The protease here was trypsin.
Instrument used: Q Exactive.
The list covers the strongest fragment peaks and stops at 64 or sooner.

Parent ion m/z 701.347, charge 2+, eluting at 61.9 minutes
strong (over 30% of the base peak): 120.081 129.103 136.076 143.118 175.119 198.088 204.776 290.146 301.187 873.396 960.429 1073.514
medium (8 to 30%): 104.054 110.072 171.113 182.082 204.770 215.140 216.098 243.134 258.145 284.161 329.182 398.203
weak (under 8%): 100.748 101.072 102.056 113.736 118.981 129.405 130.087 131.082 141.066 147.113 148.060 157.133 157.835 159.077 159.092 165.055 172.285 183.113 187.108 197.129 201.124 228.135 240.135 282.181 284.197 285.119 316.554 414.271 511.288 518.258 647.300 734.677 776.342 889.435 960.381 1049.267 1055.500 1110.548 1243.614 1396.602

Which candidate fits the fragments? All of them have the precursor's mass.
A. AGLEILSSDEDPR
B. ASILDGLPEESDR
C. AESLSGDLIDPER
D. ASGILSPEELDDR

Answer D: ASGILSPEELDDR. Matched b and y ions: 1 for A, 4 for B, 1 for C and 12 for D.

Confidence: very strong
Annotated peaks: 102.056 is imm E | 131.082 is a2 | 141.066 is b2-H2O | 143.118 is int. GI-CO | 159.077 is b2 | 171.113 is int. GI | 175.119 is y1 | 183.113 is int. LS-H2O | 198.088 is b3-H2O | 201.124 is int. LS | 215.140 is int. EL-CO | 216.098 is b3 | 240.135 is int. SGI-H2O | 243.134 is int. EL | 258.145 is int. SGI | 284.197 is int. GIL | 290.146 is y2 | 301.187 is a4 | 329.182 is b4 | 511.288 is b6-H2O | 518.258 is y4 | 647.300 is y5 | 776.342 is y6 | 873.396 is y7 | 960.429 is y8 | 1055.500 is y9-H2O | 1073.514 is y9 | 1243.614 is y11